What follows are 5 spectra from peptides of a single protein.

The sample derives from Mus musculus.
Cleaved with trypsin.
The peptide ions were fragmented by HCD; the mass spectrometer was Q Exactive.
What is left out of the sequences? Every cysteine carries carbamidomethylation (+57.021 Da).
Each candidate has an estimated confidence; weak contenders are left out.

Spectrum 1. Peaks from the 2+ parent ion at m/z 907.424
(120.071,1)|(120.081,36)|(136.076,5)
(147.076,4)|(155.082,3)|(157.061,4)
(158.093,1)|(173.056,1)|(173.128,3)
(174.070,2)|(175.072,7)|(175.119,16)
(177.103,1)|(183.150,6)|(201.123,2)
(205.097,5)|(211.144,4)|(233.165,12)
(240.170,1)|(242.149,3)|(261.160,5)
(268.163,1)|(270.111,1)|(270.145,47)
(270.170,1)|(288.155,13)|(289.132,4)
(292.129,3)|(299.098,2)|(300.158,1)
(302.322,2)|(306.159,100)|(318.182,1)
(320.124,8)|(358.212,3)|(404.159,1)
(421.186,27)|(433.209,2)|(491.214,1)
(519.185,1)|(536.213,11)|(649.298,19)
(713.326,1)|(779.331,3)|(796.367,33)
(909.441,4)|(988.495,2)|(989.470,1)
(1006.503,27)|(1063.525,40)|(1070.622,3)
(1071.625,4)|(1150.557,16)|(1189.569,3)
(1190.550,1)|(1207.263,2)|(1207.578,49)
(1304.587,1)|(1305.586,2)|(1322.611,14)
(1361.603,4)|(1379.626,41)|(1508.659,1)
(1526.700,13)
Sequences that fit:
* SSLFGDGSGPIFLDDMR (0.99)
Annotated peaks:
(120.071,1) ?|(120.081,36) imm(F)|(136.076,5) ?
(147.076,4) a2|(155.082,3) internal GP|(157.061,4) b2-H2O
(158.093,1) y1-NH3|(173.056,1) internal GD|(173.128,3) internal SL-CO
(174.070,2) ?|(175.072,7) b2|(175.119,16) y1
(177.103,1) internal FG-CO|(183.150,6) internal PI-CO|(201.123,2) internal SL
(205.097,5) internal FG|(211.144,4) internal PI|(233.165,12) internal LF-CO
(240.170,1) ?|(242.149,3) ?|(261.160,5) internal LF
(268.163,1) internal GPI|(270.111,1) ?|(270.145,47) b3-H2O
(270.170,1) ?|(288.155,13) b3|(289.132,4) y2-NH3
(292.129,3) ?|(299.098,2) ?|(300.158,1) ?
(302.322,2) ?|(306.159,100) y2|(318.182,1) internal LFG
(320.124,8) internal FGD|(358.212,3) internal PIF|(404.159,1) y3-NH3
(421.186,27) y3|(433.209,2) internal LFGD|(491.214,1) internal FLDD
(519.185,1) y4-NH3|(536.213,11) y4|(649.298,19) y5
(713.326,1) ?|(779.331,3) ?|(796.367,33) y6
(909.441,4) ?|(988.495,2) y8-H2O|(989.470,1) y8-NH3
(1006.503,27) y8|(1063.525,40) y9|(1070.622,3) ?
(1071.625,4) ?|(1150.557,16) y10|(1189.569,3) y11-H2O
(1190.550,1) y11-NH3|(1207.263,2) ?|(1207.578,49) y11
(1304.587,1) y12-H2O|(1305.586,2) y12-NH3|(1322.611,14) y12
(1361.603,4) ?|(1379.626,41) y13|(1508.659,1) ?
(1526.700,13) y14

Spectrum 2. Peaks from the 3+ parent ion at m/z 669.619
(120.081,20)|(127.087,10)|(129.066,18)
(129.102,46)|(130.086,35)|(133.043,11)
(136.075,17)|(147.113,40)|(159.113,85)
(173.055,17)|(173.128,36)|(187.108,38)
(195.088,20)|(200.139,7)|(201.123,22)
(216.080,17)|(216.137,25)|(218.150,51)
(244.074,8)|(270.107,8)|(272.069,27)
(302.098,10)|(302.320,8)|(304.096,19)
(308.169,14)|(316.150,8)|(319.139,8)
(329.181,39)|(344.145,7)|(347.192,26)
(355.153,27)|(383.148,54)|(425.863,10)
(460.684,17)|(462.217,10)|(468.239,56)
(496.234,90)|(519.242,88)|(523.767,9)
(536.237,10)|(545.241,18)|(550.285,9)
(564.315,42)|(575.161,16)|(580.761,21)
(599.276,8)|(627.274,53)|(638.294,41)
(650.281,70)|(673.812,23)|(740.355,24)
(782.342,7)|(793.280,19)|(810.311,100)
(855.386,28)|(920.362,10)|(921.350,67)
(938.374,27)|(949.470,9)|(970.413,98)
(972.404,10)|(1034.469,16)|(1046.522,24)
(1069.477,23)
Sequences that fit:
* GMGHIMLDDVQCMGDEAK (0.99)
Annotated peaks:
(120.081,20) ?|(127.087,10) ?|(129.066,18) ?
(129.102,46) y1-H2O|(130.086,35) y1-NH3|(133.043,11) imm(C(cam))
(136.075,17) ?|(147.113,40) y1|(159.113,85) ?
(173.055,17) internal GD|(173.128,36) ?|(187.108,38) ?
(195.088,20) internal GH|(200.139,7) y2-H2O|(201.123,22) y2-NH3
(216.080,17) ?|(216.137,25) ?|(218.150,51) y2
(244.074,8) ?|(270.107,8) ?|(272.069,27) ?
(302.098,10) internal GDE|(302.320,8) ?|(304.096,19) internal MGD
(308.169,14) internal GHI|(316.150,8) ?|(319.139,8) ?
(329.181,39) y3-H2O|(344.145,7) internal LDD|(347.192,26) y3
(355.153,27) a4|(383.148,54) b4|(425.863,10) ?
(460.684,17) y8-H2O 2+|(462.217,10) y4|(468.239,56) a5
(496.234,90) b5|(519.242,88) y5|(523.767,9) ?
(536.237,10) ?|(545.241,18) ?|(550.285,9) ?
(564.315,42) ?|(575.161,16) ?|(580.761,21) ?
(599.276,8) b11 2+|(627.274,53) b6|(638.294,41) ?
(650.281,70) y6|(673.812,23) ?|(740.355,24) b7
(782.342,7) ?|(793.280,19) y7-NH3|(810.311,100) y7
(855.386,28) b8|(920.362,10) y8-H2O|(921.350,67) y8-NH3
(938.374,27) y8|(949.470,9) ?|(970.413,98) b9
(972.404,10) ?|(1034.469,16) ?|(1046.522,24) ?
(1069.477,23) b10

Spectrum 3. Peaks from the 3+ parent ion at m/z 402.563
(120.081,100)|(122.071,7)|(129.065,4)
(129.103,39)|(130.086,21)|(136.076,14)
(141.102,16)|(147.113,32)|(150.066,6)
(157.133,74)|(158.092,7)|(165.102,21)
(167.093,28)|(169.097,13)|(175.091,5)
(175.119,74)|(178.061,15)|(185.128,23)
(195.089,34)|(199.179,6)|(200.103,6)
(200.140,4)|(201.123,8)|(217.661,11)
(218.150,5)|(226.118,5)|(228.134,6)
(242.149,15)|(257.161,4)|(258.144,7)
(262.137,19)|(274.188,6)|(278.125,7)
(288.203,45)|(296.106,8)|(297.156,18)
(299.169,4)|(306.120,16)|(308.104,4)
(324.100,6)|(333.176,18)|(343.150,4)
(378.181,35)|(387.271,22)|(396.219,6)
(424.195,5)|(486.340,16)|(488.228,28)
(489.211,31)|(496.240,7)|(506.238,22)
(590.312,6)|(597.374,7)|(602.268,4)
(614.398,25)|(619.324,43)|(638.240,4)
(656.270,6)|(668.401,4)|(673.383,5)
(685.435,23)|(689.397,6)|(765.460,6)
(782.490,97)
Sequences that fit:
* TQGHPAQVIVR (0.99)
Annotated peaks:
(120.081,100) ?|(122.071,7) ?|(129.065,4) ?
(129.103,39) ?|(130.086,21) ?|(136.076,14) ?
(141.102,16) ?|(147.113,32) ?|(150.066,6) ?
(157.133,74) ?|(158.092,7) y1-NH3|(165.102,21) ?
(167.093,28) ?|(169.097,13) ?|(175.091,5) ?
(175.119,74) y1|(178.061,15) ?|(185.128,23) ?
(195.089,34) ?|(199.179,6) ?|(200.103,6) ?
(200.140,4) ?|(201.123,8) ?|(217.661,11) ?
(218.150,5) ?|(226.118,5) ?|(228.134,6) ?
(242.149,15) ?|(257.161,4) y2-NH3|(258.144,7) ?
(262.137,19) ?|(274.188,6) y2|(278.125,7) ?
(288.203,45) ?|(296.106,8) ?|(297.156,18) internal PAQ
(299.169,4) internal AQV|(306.120,16) ?|(308.104,4) ?
(324.100,6) ?|(333.176,18) ?|(343.150,4) ?
(378.181,35) ?|(387.271,22) y3|(396.219,6) ?
(424.195,5) b4|(486.340,16) y4|(488.228,28) ?
(489.211,31) ?|(496.240,7) ?|(506.238,22) ?
(590.312,6) ?|(597.374,7) y5-NH3|(602.268,4) ?
(614.398,25) y5|(619.324,43) ?|(638.240,4) ?
(656.270,6) ?|(668.401,4) y6-NH3|(673.383,5) ?
(685.435,23) y6|(689.397,6) ?|(765.460,6) y7-NH3
(782.490,97) y7

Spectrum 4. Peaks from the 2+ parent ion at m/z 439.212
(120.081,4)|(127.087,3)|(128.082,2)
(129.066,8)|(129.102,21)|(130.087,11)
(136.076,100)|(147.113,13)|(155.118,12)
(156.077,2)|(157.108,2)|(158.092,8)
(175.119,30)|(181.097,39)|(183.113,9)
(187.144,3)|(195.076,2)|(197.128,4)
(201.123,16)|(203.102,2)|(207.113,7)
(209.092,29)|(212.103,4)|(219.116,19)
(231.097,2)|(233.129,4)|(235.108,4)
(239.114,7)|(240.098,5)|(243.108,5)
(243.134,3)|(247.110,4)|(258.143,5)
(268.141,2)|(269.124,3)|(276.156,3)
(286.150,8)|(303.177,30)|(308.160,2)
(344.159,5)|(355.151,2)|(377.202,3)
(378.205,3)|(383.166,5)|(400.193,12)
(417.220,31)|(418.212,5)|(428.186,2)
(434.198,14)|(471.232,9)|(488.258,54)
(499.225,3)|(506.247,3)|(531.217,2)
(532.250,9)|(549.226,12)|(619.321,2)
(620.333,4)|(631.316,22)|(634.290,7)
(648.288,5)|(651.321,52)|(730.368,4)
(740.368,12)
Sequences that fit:
* EPYANQR (0.98)
Annotated peaks:
(120.081,4) ?|(127.087,3) ?|(128.082,2) ?
(129.066,8) ?|(129.102,21) ?|(130.087,11) ?
(136.076,100) imm(Y)|(147.113,13) ?|(155.118,12) ?
(156.077,2) ?|(157.108,2) y1-H2O|(158.092,8) y1-NH3
(175.119,30) y1|(181.097,39) ?|(183.113,9) ?
(187.144,3) ?|(195.076,2) ?|(197.128,4) ?
(201.123,16) ?|(203.102,2) ?|(207.113,7) internal YA-CO
(209.092,29) b2-H2O|(212.103,4) ?|(219.116,19) ?
(231.097,2) ?|(233.129,4) ?|(235.108,4) internal YA
(239.114,7) ?|(240.098,5) ?|(243.108,5) internal NQ
(243.134,3) ?|(247.110,4) ?|(258.143,5) ?
(268.141,2) ?|(269.124,3) ?|(276.156,3) ?
(286.150,8) y2-NH3|(303.177,30) y2|(308.160,2) ?
(344.159,5) ?|(355.151,2) ?|(377.202,3) ?
(378.205,3) ?|(383.166,5) ?|(400.193,12) y3-NH3
(417.220,31) y3|(418.212,5) ?|(428.186,2) ?
(434.198,14) ?|(471.232,9) y4-NH3|(488.258,54) y4
(499.225,3) ?|(506.247,3) ?|(531.217,2) ?
(532.250,9) ?|(549.226,12) ?|(619.321,2) ?
(620.333,4) ?|(631.316,22) ?|(634.290,7) y5-NH3
(648.288,5) ?|(651.321,52) y5|(730.368,4) ?
(740.368,12) ?

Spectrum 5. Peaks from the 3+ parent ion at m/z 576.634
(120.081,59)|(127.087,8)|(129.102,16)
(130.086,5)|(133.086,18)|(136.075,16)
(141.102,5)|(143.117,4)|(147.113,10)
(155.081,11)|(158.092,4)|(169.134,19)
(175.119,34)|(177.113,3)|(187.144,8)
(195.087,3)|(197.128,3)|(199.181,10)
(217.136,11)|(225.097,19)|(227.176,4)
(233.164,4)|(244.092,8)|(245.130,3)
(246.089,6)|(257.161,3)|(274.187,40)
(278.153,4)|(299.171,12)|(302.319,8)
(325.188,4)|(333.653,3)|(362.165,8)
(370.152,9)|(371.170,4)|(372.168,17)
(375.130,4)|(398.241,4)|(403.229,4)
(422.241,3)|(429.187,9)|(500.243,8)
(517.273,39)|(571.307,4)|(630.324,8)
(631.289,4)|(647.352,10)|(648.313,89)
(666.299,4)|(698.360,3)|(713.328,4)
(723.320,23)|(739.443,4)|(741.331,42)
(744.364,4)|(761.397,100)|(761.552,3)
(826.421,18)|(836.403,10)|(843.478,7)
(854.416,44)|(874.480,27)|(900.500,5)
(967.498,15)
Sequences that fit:
* SHFGPGTGLILMNEVR (0.99)
Annotated peaks:
(120.081,59) imm(F)|(127.087,8) internal GP-CO|(129.102,16) ?
(130.086,5) ?|(133.086,18) ?|(136.075,16) ?
(141.102,5) ?|(143.117,4) ?|(147.113,10) ?
(155.081,11) internal GP|(158.092,4) y1-NH3|(169.134,19) ?
(175.119,34) y1|(177.113,3) ?|(187.144,8) ?
(195.087,3) ?|(197.128,3) ?|(199.181,10) internal LI-CO
(217.136,11) internal LM-CO|(225.097,19) b2|(227.176,4) internal LI
(233.164,4) ?|(244.092,8) internal NE|(245.130,3) internal LM
(246.089,6) internal MN|(257.161,3) y2-NH3|(274.187,40) y2
(278.153,4) ?|(299.171,12) ?|(302.319,8) ?
(325.188,4) ?|(333.653,3) b7-H2O 2+|(362.165,8) b8-H2O 2+
(370.152,9) ?|(371.170,4) b8 2+|(372.168,17) b3
(375.130,4) internal MNE|(398.241,4) ?|(403.229,4) y3
(422.241,3) ?|(429.187,9) b4|(500.243,8) y4-NH3
(517.273,39) y4|(571.307,4) ?|(630.324,8) ?
(631.289,4) y5-NH3|(647.352,10) ?|(648.313,89) y5
(666.299,4) b7-H2O|(698.360,3) ?|(713.328,4) ?
(723.320,23) b8-H2O|(739.443,4) ?|(741.331,42) b8
(744.364,4) y6-NH3|(761.397,100) y6|(761.552,3) ?
(826.421,18) a9|(836.403,10) b9-H2O|(843.478,7) ?
(854.416,44) b9|(874.480,27) y7|(900.500,5) ?
(967.498,15) b10

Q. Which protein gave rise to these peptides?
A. Scavenger receptor cysteine-rich domain-containing protein DMBT1 (Cdcp3, A0A1L1SUH6).